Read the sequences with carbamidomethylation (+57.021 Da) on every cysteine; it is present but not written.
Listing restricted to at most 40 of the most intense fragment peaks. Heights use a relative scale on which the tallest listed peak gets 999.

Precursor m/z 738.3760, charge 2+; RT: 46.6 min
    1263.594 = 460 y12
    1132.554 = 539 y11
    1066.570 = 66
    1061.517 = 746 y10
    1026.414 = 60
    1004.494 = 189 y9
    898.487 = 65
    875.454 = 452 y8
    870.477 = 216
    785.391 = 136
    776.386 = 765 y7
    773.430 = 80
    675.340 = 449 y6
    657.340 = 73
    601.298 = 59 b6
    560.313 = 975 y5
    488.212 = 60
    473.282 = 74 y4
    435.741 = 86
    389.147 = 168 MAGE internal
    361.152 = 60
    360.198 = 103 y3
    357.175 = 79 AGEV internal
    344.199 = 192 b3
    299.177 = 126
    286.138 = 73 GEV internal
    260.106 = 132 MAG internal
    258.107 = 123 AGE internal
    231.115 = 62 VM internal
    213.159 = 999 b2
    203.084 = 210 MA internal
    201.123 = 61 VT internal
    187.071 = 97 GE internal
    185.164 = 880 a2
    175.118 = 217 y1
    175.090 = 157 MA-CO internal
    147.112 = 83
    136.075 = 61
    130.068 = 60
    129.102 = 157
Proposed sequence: LVMAGEVTN[Deamidated]SLGQR
How sure: almost certain
Competing matches: none in contention
PTMs: deamidation on N9
Chemical formula: C61H106N18O22S
Calculated monoisotopic mass: 1474.7450 Da
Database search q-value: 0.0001
Order not fixed by the main ion series: L1-V2, G12-Q13

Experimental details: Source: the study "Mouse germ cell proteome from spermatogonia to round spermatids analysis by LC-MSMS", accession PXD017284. Sample from Mus musculus. Sample details: material: male germ cells; fraction: fraction 1. Proteins were subjected to digestion with trypsin. Fragmentation: HCD; instrument: Q Exactive HF.